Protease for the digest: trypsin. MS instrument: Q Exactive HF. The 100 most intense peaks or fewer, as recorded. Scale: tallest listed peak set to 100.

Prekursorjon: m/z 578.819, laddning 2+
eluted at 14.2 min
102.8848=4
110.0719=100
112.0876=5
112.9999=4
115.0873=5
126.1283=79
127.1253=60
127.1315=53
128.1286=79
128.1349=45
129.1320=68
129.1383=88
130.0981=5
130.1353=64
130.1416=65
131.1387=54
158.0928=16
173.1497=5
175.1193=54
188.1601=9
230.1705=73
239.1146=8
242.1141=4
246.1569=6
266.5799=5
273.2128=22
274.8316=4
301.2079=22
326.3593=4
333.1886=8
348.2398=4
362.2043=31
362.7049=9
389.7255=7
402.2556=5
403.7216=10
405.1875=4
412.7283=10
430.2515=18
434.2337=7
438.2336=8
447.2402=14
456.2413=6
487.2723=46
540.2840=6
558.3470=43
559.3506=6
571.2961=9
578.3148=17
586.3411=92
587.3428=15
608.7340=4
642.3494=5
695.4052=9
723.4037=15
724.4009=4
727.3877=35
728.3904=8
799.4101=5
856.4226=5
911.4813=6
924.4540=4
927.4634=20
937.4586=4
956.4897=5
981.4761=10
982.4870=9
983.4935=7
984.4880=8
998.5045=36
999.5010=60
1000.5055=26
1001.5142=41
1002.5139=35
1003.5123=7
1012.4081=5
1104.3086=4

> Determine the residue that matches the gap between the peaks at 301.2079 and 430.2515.
Subtraction gives 129.0436, which matches the residue mass of glutamate (E) (129.0426).

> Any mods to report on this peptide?
Yes, the peptide is modified: a TMT 6/10/11-plex tag on the N-terminus.

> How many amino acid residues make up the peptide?
Its length is 9 residues.

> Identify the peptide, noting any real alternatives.
(tmt)-AEGVHTSAR (0.99)

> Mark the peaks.
Imm-H at 110.0719 | Imm-R-NH3 at 112.0876 | tag reporter at 126.1283 | tag reporter at 127.1253 | tag reporter at 127.1315 | tag reporter at 128.1286 | tag reporter at 128.1349 | tag reporter at 129.1320 | tag reporter at 129.1383 | tag reporter at 130.1353 | tag reporter at 130.1416 | tag reporter at 131.1387 | y1-NH3 at 158.0928 | y1 at 175.1193 | whole tag at 230.1705 | int. HT at 239.1146 | y2 at 246.1569 | a1 at 273.2128 | b1 at 301.2079 | y3 at 333.1886 | b5 2+ at 362.2043 | b5 2+ isotope at 362.7049 | a2 at 402.2556 | b6-H2O 2+ at 403.7216 | b6 2+ at 412.7283 | b2 at 430.2515 | y4 at 434.2337 | b7-H2O 2+ at 447.2402 | b7 2+ at 456.2413 | b3 at 487.2723 | a4 at 558.3470 | a4 isotope at 559.3506 | y5 at 571.2961 | b4 at 586.3411 | b4 isotope at 587.3428 | a5 at 695.4052 | b5 at 723.4037 | b5 isotope at 724.4009 | y7 at 727.3877 | y7 isotope at 728.3904 | y8 at 856.4226 | b7 at 911.4813